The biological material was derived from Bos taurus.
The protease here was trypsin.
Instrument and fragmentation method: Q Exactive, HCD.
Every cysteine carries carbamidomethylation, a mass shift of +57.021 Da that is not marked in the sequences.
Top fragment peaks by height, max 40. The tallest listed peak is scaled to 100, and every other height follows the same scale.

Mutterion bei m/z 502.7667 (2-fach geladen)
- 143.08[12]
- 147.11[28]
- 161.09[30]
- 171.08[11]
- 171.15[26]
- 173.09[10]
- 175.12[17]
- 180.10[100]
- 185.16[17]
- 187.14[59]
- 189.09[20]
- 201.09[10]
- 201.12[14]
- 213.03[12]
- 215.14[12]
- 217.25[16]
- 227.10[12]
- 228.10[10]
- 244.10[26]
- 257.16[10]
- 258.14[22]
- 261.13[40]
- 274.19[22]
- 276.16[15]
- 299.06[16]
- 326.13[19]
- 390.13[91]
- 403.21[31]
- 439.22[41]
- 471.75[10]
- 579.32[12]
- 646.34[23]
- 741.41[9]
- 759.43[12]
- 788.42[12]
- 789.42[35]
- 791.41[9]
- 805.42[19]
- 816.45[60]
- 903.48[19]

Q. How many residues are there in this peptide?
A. A total of 9 residues.

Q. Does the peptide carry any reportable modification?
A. No, none.

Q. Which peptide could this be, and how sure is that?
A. TSGLEQLEK
Estimated confidence: 0.99

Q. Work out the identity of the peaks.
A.
ion	m/z
y1	147.11
a2	161.09
b2-18	171.08
b2	189.09
b3-18	228.10
y2-18	258.14
y2	276.16
y5	646.34
y6-18	741.41
y7	816.45
y8	903.48

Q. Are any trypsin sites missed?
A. None were missed.